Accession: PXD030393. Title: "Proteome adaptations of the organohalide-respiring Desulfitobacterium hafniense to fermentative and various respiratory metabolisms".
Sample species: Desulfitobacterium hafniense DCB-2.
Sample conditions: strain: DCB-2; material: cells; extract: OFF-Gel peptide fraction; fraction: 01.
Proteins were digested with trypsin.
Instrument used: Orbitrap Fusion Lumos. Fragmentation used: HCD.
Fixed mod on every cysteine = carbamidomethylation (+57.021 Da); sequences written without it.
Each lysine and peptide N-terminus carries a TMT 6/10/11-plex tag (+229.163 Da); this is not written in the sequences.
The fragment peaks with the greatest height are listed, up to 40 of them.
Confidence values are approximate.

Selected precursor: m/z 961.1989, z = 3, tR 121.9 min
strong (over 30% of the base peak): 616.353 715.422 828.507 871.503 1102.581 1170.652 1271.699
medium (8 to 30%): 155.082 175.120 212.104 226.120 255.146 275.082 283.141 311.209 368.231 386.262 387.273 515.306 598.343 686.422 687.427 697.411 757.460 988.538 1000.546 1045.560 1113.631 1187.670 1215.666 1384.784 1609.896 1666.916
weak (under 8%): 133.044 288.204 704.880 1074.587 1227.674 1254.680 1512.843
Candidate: GVETVICGGIGPGAITGLENAGIEVLR, probability 0.99
Modified residues: only the fixed ones
Precursor mass error: +5.8 ppm
From protein: Dinitrogenase iron-molybdenum cofactor biosynthesis protein (Dhaf_2758, B8FWH1)
Position in protein: 60-86
Peak annotations: 133.044 -> C(cam) immonium; 155.082 -> internal GP; 175.120 -> y1; 212.104 -> internal GPG; 226.120 -> internal PGA; 275.082 -> internal CGG; 283.141 -> internal GPGA; 288.204 -> y2; 386.262 -> b2; 387.273 -> y3; 515.306 -> b3; 598.343 -> b4-H2O; 616.353 -> b4; 686.422 -> y6; 687.427 -> a5; 697.411 -> b5-H2O; 715.422 -> b5; 757.460 -> y7; 828.507 -> b6; 871.503 -> y8; 988.538 -> b7; 1000.546 -> y9; 1045.560 -> b8; 1074.587 -> a9; 1102.581 -> b9; 1113.631 -> y10; 1170.652 -> y11; 1187.670 -> a10; 1215.666 -> b10; 1254.680 -> b11-H2O; 1271.699 -> y12; 1384.784 -> y13; 1512.843 -> y15; 1609.896 -> y16; 1666.916 -> y17